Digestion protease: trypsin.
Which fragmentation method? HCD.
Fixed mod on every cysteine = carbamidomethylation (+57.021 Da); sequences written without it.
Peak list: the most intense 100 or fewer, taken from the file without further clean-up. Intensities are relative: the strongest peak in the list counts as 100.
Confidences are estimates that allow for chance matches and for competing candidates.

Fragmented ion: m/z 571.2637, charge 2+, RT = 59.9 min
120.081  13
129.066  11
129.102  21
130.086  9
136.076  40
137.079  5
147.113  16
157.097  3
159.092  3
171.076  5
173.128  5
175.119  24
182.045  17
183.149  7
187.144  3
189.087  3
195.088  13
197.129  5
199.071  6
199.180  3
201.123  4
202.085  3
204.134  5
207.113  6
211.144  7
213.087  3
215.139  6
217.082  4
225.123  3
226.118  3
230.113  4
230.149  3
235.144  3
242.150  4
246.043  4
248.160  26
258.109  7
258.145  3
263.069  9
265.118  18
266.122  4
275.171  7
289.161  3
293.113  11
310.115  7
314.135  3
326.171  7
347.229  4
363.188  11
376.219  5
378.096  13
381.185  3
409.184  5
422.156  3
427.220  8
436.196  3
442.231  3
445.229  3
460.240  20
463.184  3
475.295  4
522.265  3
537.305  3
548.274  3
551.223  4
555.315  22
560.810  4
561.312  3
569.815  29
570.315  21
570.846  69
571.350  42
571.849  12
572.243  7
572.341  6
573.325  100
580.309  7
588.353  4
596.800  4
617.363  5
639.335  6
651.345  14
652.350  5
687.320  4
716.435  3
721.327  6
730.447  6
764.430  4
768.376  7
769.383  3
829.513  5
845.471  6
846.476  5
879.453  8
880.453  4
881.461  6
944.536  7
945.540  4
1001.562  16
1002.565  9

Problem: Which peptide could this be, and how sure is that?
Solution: {"DM(ox)DIAGFTQK": 0.99}

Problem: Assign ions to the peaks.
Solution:
ion	m/z
Imm-F	120.081
y(1)-H2O	129.102
y(1)-NH3	130.086
y(1)	147.113
b(2)-CH4SO	199.071
y(2)-NH3	258.145
b(2)	263.069
y(2)	275.171
y(3)	376.219
b(3)	378.096
y(5)	580.309
y(6)	651.345
y(6) M+1	652.350
y(7)	764.430
y(8)	879.453
y(8) M+1	880.453
Likely interfering peptide: HGDVITIIDR, 2+, precursor 569.82. Ions: y(1) 175.119, b(2) 195.088, b(3) 310.115, b(4) 409.184, b(5) 522.265, y(5) 617.363, y(6) 730.447, y(7) 829.513, y(8) 944.536, y(9) 1001.562